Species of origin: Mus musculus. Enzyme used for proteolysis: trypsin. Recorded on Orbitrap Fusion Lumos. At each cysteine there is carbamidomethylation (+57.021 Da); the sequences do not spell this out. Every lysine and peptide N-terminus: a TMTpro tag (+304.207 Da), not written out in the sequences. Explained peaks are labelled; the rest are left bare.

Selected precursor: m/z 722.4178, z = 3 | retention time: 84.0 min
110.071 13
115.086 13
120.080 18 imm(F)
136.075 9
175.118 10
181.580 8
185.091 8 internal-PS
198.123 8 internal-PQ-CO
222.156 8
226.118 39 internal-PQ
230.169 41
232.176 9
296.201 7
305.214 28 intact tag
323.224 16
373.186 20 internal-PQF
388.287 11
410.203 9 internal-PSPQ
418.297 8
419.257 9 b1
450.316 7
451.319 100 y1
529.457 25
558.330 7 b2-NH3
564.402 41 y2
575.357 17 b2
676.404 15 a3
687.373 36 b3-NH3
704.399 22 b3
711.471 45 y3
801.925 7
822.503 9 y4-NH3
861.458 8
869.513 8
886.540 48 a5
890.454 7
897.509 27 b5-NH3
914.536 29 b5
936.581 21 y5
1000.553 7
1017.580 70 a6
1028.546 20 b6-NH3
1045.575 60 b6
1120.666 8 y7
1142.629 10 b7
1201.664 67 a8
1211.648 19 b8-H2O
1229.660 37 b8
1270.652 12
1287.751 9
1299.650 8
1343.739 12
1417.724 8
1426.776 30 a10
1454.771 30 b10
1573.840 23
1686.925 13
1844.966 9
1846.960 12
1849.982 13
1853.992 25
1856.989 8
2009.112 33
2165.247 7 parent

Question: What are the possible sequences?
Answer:
- NREPLMPSPQFIK (confidence 99%)

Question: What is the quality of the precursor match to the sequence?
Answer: Since the calculated m/z is 722.4181, the error works out to -0.4 ppm.

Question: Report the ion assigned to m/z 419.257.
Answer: It is b1 at m/z 419.257: the first residue (N), charge 1+.

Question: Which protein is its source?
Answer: Mitochondrial import receptor subunit TOM70 (Tomm70, Q9CZW5), residues 249 to 261 (shared; other genes: 1).